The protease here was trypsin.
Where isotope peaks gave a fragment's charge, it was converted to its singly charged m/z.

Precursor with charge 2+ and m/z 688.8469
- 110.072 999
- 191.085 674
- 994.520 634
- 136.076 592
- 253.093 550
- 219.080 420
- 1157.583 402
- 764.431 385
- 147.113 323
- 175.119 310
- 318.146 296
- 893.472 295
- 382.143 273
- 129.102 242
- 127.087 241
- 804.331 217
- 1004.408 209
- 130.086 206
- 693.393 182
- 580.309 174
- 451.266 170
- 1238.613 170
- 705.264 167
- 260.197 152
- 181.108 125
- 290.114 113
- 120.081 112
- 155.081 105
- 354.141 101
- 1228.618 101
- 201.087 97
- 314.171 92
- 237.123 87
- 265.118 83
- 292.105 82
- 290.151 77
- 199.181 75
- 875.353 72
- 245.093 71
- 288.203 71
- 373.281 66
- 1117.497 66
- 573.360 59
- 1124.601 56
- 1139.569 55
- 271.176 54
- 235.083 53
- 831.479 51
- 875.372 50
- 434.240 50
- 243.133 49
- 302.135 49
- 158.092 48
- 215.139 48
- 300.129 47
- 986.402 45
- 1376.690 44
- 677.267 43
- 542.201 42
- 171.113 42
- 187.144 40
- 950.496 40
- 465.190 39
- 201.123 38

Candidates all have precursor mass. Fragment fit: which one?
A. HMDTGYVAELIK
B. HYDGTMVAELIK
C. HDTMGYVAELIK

Option C.

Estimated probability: 0.99
Labelled peaks:
110.072 imm(H)
136.076 imm(Y)
253.093 b2
147.113 y1
129.102 y1-H2O
804.331 b7
1004.408 b9
130.086 y1-NH3
705.264 b6
260.197 y2
290.114 internal TMG
354.141 b3
314.171 internal AEL
373.281 y3
1117.497 b10
573.360 y5
1124.601 y10
235.083 b2-H2O
875.372 b8
986.402 b9-H2O
1376.690 precursor
677.267 a6
542.201 b5